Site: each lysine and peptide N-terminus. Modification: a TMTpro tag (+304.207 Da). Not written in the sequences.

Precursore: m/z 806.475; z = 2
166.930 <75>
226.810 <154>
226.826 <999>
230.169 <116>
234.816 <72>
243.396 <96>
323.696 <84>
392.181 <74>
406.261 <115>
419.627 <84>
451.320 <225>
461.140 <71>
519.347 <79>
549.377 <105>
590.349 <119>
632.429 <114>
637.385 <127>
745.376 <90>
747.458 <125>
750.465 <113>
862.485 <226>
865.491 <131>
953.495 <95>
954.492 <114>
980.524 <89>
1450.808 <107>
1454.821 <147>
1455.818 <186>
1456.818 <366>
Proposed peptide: TIIDDLGEK, high, 99%
Elemental formula: C59[13C]14H124N12[15N]4O23 | Monoisotopic mass: 1610.9376 Da | Intensity explained: 30% | Bonds covered: 7 of 8 | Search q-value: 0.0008 | Neutral mass: 1610.935 Da
Matched peaks:
166.930 <75> "unknown"
226.810 <154> "unknown"
226.826 <999> "unknown"
230.169 <116> "unknown"
234.816 <72> "unknown"
243.396 <96> "unknown"
323.696 <84> "unknown"
392.181 <74> "unknown"
406.261 <115> "b1"
419.627 <84> "unknown"
451.320 <225> "y1"
461.140 <71> "unknown"
519.347 <79> "b2"
549.377 <105> "unknown"
590.349 <119> "unknown"
632.429 <114> "b3"
637.385 <127> "y3"
745.376 <90> "unknown"
747.458 <125> "b4"
750.465 <113> "y4"
862.485 <226> "b5"
865.491 <131> "y5"
953.495 <95> "unknown"
954.492 <114> "unknown"
980.524 <89> "y6"
1450.808 <107> "unknown"
1454.821 <147> "unknown"
1455.818 <186> "unknown"
1456.818 <366> "unknown"

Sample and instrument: Enzymatic digestion was performed using trypsin. Note that the instrument was Orbitrap Fusion Lumos.